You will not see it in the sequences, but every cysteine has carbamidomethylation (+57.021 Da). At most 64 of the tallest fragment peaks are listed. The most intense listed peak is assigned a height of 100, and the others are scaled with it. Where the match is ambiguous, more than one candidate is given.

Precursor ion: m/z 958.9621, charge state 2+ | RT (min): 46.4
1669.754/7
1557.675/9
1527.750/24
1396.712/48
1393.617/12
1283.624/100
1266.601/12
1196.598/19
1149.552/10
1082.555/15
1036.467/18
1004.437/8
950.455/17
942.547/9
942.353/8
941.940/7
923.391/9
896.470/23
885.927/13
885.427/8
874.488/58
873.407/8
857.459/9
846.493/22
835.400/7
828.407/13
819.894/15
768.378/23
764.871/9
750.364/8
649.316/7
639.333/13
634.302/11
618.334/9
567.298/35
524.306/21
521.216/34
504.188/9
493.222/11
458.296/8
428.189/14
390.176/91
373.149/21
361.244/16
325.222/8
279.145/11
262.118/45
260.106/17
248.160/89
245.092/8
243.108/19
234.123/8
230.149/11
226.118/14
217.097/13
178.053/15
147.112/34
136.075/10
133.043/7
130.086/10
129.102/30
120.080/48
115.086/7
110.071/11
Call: FNQMISNWKEDYITK
Probability: 99%
Close rivals: n/a
PTMs: none
Elemental formula: C87H129N21O26S
Error: -2.2 ppm
Cleavages seen: 14 of 14
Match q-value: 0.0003
Order not shown by the fragments: none
What each peak is: 120.08: imm. F | 129.10: y1-18 | 130.09: y1-17 | 136.08: imm. Y | 147.11: y1 | 230.15: y2-18 | 234.12: a2 | 243.11: int(NQ) | 245.09: b2-17 | 248.16: y2 | 260.11: int(QM) | 262.12: b2 | 361.24: y3 | 373.15: b3-17 | 390.18: b3 | 493.22: a4 | 504.19: b4-17 | 521.22: b4 | 524.31: y4 | 634.30: b5 | 639.33: y5 | 750.36: y6-18 | 768.38: y6 | 819.89: y13-17^2 | 828.41: y13^2 | 885.43: y14^2 | 885.93: y14^2+i | 896.47: y7 | 950.46: parent-17^2 | 1082.56: y8 | 1149.55: b9 | 1196.60: y9 | 1266.60: y10-17 | 1283.62: y10 | 1393.62: b11 | 1396.71: y11 | 1527.75: y12 | 1669.75: b13

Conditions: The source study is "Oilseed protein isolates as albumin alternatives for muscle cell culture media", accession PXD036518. Recorded for this sample: organism: Brassica napus; material: rapeseed protein isolate; extract: alkaline extraction, acid precipitation, soluble at pH 7.2, ultrafiltration 3 kDa. The enzyme used for digestion was trypsin. Acquisition details: instrument Orbitrap Exploris 480, fragmentation HCD.